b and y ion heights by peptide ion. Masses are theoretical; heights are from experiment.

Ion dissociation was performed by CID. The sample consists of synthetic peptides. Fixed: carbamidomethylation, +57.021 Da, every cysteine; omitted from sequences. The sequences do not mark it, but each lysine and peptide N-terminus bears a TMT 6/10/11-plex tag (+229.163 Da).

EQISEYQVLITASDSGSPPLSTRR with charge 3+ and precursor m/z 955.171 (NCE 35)
529.291|1.000 [y10++]
816.430|0.271 [b5+]
1806.932|0.271 [b14+]
1206.620|0.186 [b8+]
1107.552|0.169 [b7+]
1024.542|0.136 [y19++]
1345.198|0.136 [b23++]
413.748|0.119 [y7++]
913.521|0.119 [y8+]
1189.122|0.119 [y22++]
1319.704|0.119 [b9+]
487.271|0.102 [b2+]
600.355|0.102 [b3+]
1057.575|0.102 [y10+]
1132.579|0.102 [y21++]
1253.151|0.102 [y23++]
1432.788|0.102 [b10+]
943.010|0.068 [y18++]
979.493|0.068 [b6+]
687.387|0.051 [b4+]
826.489|0.051 [y7+]
1533.836|0.051 [b11+]
359.213|0.034 [b1+]
485.775|0.034 [y9++]
729.437|0.034 [y6+]
829.447|0.034 [y16++]
1089.063|0.034 [y20++]
1330.671|0.034 [y13+]
1431.719|0.034 [y14+]
365.222|0.017 [y6++]
716.363|0.017 [y14++]
772.905|0.017 [y15++]
878.981|0.017 [y17++]
1172.602|0.017 [y11+]
1259.634|0.017 [y12+]

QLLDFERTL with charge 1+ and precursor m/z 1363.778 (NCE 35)
665.362|1.000 [y5+]
699.424|0.470 [b4+]
975.535|0.330 [b6+]
1131.636|0.280 [b7+]
1232.684|0.180 [b8+]
846.492|0.140 [b5+]
584.397|0.100 [b3+]
471.313|0.080 [b2+]
780.389|0.080 [y6+]
1006.557|0.070 [y8+]
389.251|0.030 [y3+]
893.473|0.030 [y7+]
518.293|0.020 [y4+]

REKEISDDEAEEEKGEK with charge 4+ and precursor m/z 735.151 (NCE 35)
811.420|1.000 [y10++]
716.396|0.944 [b8++]
658.882|0.861 [b7++]
753.906|0.389 [y9++]
689.385|0.361 [y8++]
501.311|0.306 [b4++]
589.345|0.306 [y6++]
880.957|0.250 [b11++]
945.478|0.250 [b12++]
968.991|0.250 [y13++]
460.302|0.222 [y4++]
562.340|0.222 [y3+]
1010.000|0.222 [b13++]
524.824|0.194 [y5++]
780.917|0.194 [b9++]
854.776|0.194 [b16+++]
376.276|0.167 [y1+]
792.755|0.167 [b14+++]
808.430|0.167 [y15+++]
912.449|0.167 [y12++]
557.853|0.111 [b5++]
816.436|0.111 [b10++]
515.314|0.083 [b2+]
653.866|0.083 [y7++]
386.271|0.056 [b1+]
436.790|0.056 [b3++]
544.626|0.056 [b10+++]
601.369|0.056 [b6++]
673.669|0.056 [b13+++]
851.444|0.056 [y16+++]
868.933|0.056 [y11++]
872.572|0.056 [b3+]
1001.614|0.056 [b4+]
1276.663|0.056 [y16++]
505.318|0.028 [y2+]
587.640|0.028 [b11+++]
646.330|0.028 [y13+++]
919.598|0.028 [y4+]
1033.512|0.028 [y14++]
1306.725|0.028 [y7+]
1316.757|0.028 [b7+]

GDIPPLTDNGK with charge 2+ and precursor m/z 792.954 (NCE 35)
1070.604|1.000 [y8+]
402.219|0.950 [b2+]
515.303|0.430 [b3+]
547.340|0.360 [y3+]
1183.688|0.280 [y9+]
1038.567|0.250 [b8+]
535.806|0.220 [y8++]
973.552|0.170 [y7+]
763.415|0.110 [y5+]
487.279|0.090 [y7++]
662.367|0.070 [y4+]
612.355|0.050 [b4+]
376.276|0.040 [y1+]
433.297|0.040 [y2+]
822.492|0.040 [b6+]
876.499|0.040 [y6+]
287.192|0.030 [b1+]
923.540|0.020 [b7+]
1152.610|0.020 [b9+]
1209.631|0.020 [b10+]
1298.715|0.010 [y10+]

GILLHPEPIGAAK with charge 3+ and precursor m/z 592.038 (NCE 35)
495.303|1.000 [b7++]
785.508|0.930 [y6+]
763.503|0.860 [b5+]
575.371|0.770 [y4+]
393.258|0.610 [y6++]
626.444|0.520 [b4+]
382.255|0.480 [b5++]
506.305|0.280 [y8++]
447.313|0.180 [y2+]
376.276|0.130 [y1+]
518.350|0.130 [y3+]
513.360|0.120 [b3+]
1011.604|0.110 [y8+]
574.835|0.100 [y9++]
628.882|0.100 [b10++]
688.456|0.100 [y5+]
430.781|0.080 [b6++]
600.371|0.080 [b9++]
989.598|0.080 [b7+]
664.400|0.070 [b11++]
543.829|0.060 [b8++]
914.551|0.060 [y7+]
699.919|0.050 [b12++]
400.276|0.030 [b2+]
457.779|0.020 [y7++]
631.377|0.020 [y10++]
344.731|0.010 [y5++]
687.919|0.010 [y11++]

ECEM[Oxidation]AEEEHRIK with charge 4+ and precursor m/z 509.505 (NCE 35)
620.846|1.000 [y8++]
391.764|0.887 [y4++]
585.327|0.597 [y7++]
489.360|0.355 [y2+]
520.806|0.210 [y6++]
648.286|0.177 [b3+]
463.245|0.161 [y9+++]
519.243|0.129 [b2+]
694.364|0.129 [y9++]
414.233|0.097 [y8+++]
456.285|0.097 [y5++]
359.213|0.065 [b1+]
795.321|0.065 [b4+]
323.234|0.032 [y3++]
376.276|0.032 [y1+]
390.554|0.032 [y7+++]
695.776|0.032 [b9++]
866.359|0.032 [b5+]
261.511|0.016 [y4+++]